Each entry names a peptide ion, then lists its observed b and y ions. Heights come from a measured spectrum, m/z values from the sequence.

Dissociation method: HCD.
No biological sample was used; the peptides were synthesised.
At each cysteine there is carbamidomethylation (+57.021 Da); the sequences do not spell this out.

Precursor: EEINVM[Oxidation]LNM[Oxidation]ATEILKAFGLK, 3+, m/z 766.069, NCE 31
147.113 ... 2180 (y1); 259.092 ... 10000 (b2); 260.197 ... 754 (y2); 317.218 ... 1536 (y3); 372.177 ... 1295 (b3); 464.287 ... 1758 (y4); 535.324 ... 2008 (y5); 585.288 ... 831 (b5); 663.419 ... 1936 (y6); 726.400 ... 3567 (y13^2)
776.503 ... 1581 (y7); 782.942 ... 4556 (y14^2); 856.460 ... 8320 (y15^2); 889.587 ... 1237 (y8); 905.994 ... 4536 (y16^2); 963.015 ... 4575 (y17^2); 1119.677 ... 1866 (y10); 1190.714 ... 1156 (y11)

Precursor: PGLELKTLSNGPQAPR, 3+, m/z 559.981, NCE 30
155.081 ... 8276 (b2); 175.119 ... 2739 (y1); 268.166 ... 2966 (b3); 272.172 ... 3975 (y2); 284.664 ... 5981 (y5^2); 313.174 ... 2988 (y6^2); 343.209 ... 3311 (y3); 397.208 ... 4026 (b4); 426.763 ... 732 (b8^2); 471.267 ... 1693 (y4)
510.292 ... 2883 (b5); 520.778 ... 829 (y10^2); 527.301 ... 2010 (b10^2); 568.320 ... 9258 (y5); 584.825 ... 2357 (y11^2); 625.342 ... 8125 (y6); 641.367 ... 4216 (y12^2); 705.889 ... 2783 (y13^2); 739.385 ... 3340 (y7); 762.431 ... 3452 (y14^2)
790.941 ... 10000 (y15^2); 826.417 ... 3862 (y8); 939.501 ... 2023 (y9); 1040.548 ... 2086 (y10)

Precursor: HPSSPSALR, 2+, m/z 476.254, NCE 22
175.119 ... 277 (y1); 235.119 ... 5703 (b2); 322.151 ... 181 (b3); 407.725 ... 10000 (y8^2); 409.183 ... 183 (b4); 543.325 ... 570 (y5); 630.357 ... 872 (y6); 664.305 ... 98 (b7); 717.389 ... 5176 (y7); 777.389 ... 199 (b8)
814.442 ... 3909 (y8)

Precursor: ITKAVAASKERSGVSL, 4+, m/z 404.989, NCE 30
132.102 ... 10000 (y1); 215.139 ... 3589 (b2); 219.134 ... 6123 (y2); 292.692 ... 226 (b6^2); 328.211 ... 448 (b7^2); 343.234 ... 566 (b3); 414.271 ... 1608 (b4); 433.917 ... 1530 (b13^3); 438.251 ... 334 (y8^2); 466.940 ... 1829 (b14^3)
468.272 ... 282 (y14^3); 481.767 ... 646 (y9^2); 495.951 ... 2571 (b15^3); 501.954 ... 1218 (y15^3); 513.340 ... 1115 (b5); 517.285 ... 1025 (y10^2); 552.804 ... 1964 (y11^2); 584.377 ... 1305 (b6); 602.338 ... 898 (y12^2); 618.357 ... 460 (y6)
621.862 ... 448 (b12^2); 637.857 ... 3806 (y13^2); 650.373 ... 2264 (b13^2); 655.414 ... 1018 (b7); 699.907 ... 1743 (b14^2); 742.446 ... 272 (b8); 747.400 ... 876 (y7); 962.527 ... 610 (y9); 1033.564 ... 290 (y10); 1104.601 ... 227 (y11)

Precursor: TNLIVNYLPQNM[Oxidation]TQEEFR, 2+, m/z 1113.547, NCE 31
175.119 ... 677 (y1); 216.098 ... 6289 (b2); 322.187 ... 1001 (y2); 329.182 ... 8672 (b3); 442.266 ... 2544 (b4); 451.230 ... 617 (y3); 541.334 ... 751 (b5); 580.273 ... 449 (y4); 648.288 ... 1086 (y10^2); 655.377 ... 459 (b6)
704.830 ... 164 (y11^2); 708.331 ... 433 (y5); 809.379 ... 534 (y6); 818.441 ... 1716 (b7); 931.525 ... 327 (b8); 956.414 ... 515 (y7); 1070.457 ... 687 (y8); 1198.516 ... 198 (y9); 1295.568 ... 10000 (y10); 1408.653 ... 1742 (y11)
1571.716 ... 748 (y12); 1685.759 ... 1191 (y13); 1784.827 ... 723 (y14)

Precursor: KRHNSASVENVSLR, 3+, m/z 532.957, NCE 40
175.119 ... 5229 (y1); 211.635 ... 174 (b3^2); 268.656 ... 515 (b4^2); 285.203 ... 625 (b2); 288.203 ... 1218 (y2); 312.172 ... 2103 (b5^2); 347.691 ... 2864 (b6^2); 375.235 ... 5244 (y3); 391.207 ... 3215 (b7^2); 408.732 ... 211 (y7^2)
422.262 ... 760 (b3); 440.741 ... 1307 (b8^2); 474.303 ... 3425 (y4); 505.262 ... 807 (b9^2); 536.305 ... 817 (b4); 562.284 ... 406 (b10^2); 588.346 ... 8340 (y5); 623.337 ... 552 (b5); 694.374 ... 1162 (b6); 717.389 ... 10000 (y6)
734.884 ... 414 (y13^2); 781.406 ... 1428 (b7); 816.457 ... 2355 (y7); 880.475 ... 564 (b8); 903.489 ... 4009 (y8); 974.527 ... 690 (y9); 1009.517 ... 308 (b9)

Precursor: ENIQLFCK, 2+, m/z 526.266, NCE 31
147.113 ... 2251 (y1); 244.093 ... 6128 (b2); 307.143 ... 9629 (y2); 348.181 ... 93 (y5^2); 357.177 ... 980 (b3); 404.723 ... 257 (y6^2); 454.212 ... 8989 (y3); 485.235 ... 244 (b4); 567.296 ... 10000 (y4); 598.320 ... 132 (b5)
695.354 ... 6401 (y5); 808.439 ... 4045 (y6); 922.482 ... 528 (y7)

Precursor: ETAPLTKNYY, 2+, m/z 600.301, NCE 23
182.081 ... 3250 (y1); 231.098 ... 1052 (b2); 302.135 ... 1338 (b3); 345.145 ... 1271 (y2); 428.232 ... 210 (b8^2); 449.737 ... 10000 (y7^2); 459.187 ... 217 (y3); 485.256 ... 3311 (y8^2); 509.764 ... 789 (b9^2); 512.271 ... 194 (b5)
535.779 ... 95 (y9^2); 587.282 ... 1343 (y4); 613.319 ... 204 (b6); 688.330 ... 2537 (y5); 741.414 ... 151 (b7); 801.414 ... 974 (y6); 855.457 ... 936 (b8); 898.467 ... 9370 (y7); 969.504 ... 2004 (y8); 1070.552 ... 98 (y9)

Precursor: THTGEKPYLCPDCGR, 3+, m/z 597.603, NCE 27
175.119 ... 166 (y1); 239.114 ... 6030 (b2); 302.629 ... 938 (y5^2); 340.162 ... 1493 (b3); 382.644 ... 673 (y6^2); 392.171 ... 1137 (y3); 457.722 ... 177 (b8^2); 507.198 ... 134 (y4); 514.264 ... 504 (b9^2); 526.226 ... 380 (b5)
569.244 ... 961 (y9^2); 594.279 ... 1130 (b10^2); 604.251 ... 4551 (y5); 633.292 ... 637 (y10^2); 654.321 ... 310 (b6); 726.324 ... 2317 (y12^2); 764.281 ... 2433 (y6); 776.848 ... 10000 (y13^2); 877.365 ... 1100 (y7); 1027.521 ... 154 (b9)
1040.429 ... 160 (y8); 1137.482 ... 1775 (y9)

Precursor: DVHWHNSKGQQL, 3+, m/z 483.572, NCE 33
132.102 ... 7769 (y1); 215.103 ... 2415 (b2); 260.160 ... 1013 (y2); 338.154 ... 3848 (b5^2); 352.162 ... 10000 (b3); 395.175 ... 4016 (b6^2); 438.691 ... 2179 (b7^2); 456.238 ... 1033 (y8^2); 502.738 ... 1268 (b8^2); 531.249 ... 1265 (b9^2)
538.241 ... 2151 (b4); 573.336 ... 431 (y5); 595.279 ... 6675 (b10^2); 617.807 ... 2507 (y10^2); 659.308 ... 999 (b11^2); 660.367 ... 694 (y6); 675.300 ... 1993 (b5); 774.410 ... 1016 (y7); 789.343 ... 715 (b6); 876.375 ... 837 (b7)
911.469 ... 704 (y8); 1004.470 ... 164 (b8)